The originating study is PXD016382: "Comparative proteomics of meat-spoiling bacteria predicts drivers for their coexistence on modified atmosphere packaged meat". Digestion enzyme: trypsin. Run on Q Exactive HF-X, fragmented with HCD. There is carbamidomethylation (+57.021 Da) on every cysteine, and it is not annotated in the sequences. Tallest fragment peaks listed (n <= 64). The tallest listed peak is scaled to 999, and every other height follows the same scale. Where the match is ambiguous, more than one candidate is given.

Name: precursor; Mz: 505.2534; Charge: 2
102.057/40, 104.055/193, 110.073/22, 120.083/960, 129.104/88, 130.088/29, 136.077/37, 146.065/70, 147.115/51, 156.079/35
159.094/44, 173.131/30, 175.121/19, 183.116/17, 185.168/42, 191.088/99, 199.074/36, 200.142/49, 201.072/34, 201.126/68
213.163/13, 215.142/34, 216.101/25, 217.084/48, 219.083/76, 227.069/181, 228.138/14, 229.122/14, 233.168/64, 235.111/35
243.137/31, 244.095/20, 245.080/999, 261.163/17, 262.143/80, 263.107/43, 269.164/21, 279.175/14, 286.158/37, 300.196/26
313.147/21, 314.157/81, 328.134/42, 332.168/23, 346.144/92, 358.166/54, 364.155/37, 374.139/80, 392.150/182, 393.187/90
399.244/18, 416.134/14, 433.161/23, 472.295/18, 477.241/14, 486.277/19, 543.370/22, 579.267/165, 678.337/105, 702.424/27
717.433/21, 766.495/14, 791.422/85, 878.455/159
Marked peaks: 104.055 immonium M; 129.104 y1-H2O; 130.088 y1-NH3; 147.115 y1; 159.094 immonium W; 191.088 a2; 201.072 b2-H2O; 219.083 b2; 262.143 y2; 300.196 int(SLV); 314.157 b3-H2O; 332.168 b3; 393.187 y3; 399.244 int(LVW); 433.161 int(WMD); 486.277 int(SLVW); 579.267 y4; 678.337 y5; 791.422 y6; 878.455 y7
Peptide candidates: {"MSLVWMDK": "almost certain, 99%"}
Calculated monoisotopic mass: 1008.4773 Da
Bond coverage: 7 of 7
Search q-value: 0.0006
Source protein: Glutathione biosynthesis bifunctional protein GshAB (gshAB, A0AAW9KDN7)
Residues: 312-319
Species: Carnobacterium maltaromaticum
Peptide ends: one end was not made by the enzyme
Stretches of unproven order: none